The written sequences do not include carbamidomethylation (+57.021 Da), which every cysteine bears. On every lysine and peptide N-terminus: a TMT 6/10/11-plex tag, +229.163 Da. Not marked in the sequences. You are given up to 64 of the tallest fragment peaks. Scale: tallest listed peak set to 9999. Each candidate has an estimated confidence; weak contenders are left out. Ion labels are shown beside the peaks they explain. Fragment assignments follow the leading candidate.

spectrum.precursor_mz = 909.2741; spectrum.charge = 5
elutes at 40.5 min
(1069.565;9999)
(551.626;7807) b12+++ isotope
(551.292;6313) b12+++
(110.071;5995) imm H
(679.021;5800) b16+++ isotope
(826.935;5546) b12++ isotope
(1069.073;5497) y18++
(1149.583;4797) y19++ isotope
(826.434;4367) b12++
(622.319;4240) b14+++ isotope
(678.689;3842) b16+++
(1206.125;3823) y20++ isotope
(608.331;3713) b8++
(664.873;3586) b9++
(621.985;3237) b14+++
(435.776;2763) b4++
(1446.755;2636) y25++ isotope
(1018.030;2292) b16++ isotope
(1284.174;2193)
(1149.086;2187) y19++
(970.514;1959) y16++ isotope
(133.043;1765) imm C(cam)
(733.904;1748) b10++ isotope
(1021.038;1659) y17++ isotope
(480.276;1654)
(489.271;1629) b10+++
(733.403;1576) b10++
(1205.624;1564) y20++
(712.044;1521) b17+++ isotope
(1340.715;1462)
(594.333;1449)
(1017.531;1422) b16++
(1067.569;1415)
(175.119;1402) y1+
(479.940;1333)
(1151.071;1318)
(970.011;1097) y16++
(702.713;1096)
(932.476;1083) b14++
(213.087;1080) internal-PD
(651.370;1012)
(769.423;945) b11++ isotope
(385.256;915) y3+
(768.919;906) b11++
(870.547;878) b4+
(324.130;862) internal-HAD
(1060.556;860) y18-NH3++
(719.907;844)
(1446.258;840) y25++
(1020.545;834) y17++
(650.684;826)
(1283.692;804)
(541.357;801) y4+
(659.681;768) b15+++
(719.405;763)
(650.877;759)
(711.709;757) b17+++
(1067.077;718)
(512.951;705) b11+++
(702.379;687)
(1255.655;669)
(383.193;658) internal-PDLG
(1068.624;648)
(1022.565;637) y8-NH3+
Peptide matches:
- KAPDAGGCLHADPDLGVLCPTGCQLQEALLQQERPIR (fairly confident)
Formula: C188[13C]8H323N55[15N]2O60S3 | Error: -0.1 ppm | Explained intensity: 79% | Backbone bonds with an ion: 17 of 36 | Protein: Fibrinogen beta chain (FGB, P02675) | Taxon: Homo sapiens | Neutral mass: 4541.334 Da | Stretches of unproven order: K1-D4, A5-C8, P13-D14, G22-E33, P35-I36

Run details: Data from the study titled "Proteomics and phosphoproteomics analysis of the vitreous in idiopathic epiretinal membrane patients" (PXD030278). Species of origin: Homo sapiens. Sample conditions: material: vitreous humor. The protein sample was treated with trypsin for digestion. Note that the data were acquired on Orbitrap Exploris 480 with HCD fragmentation.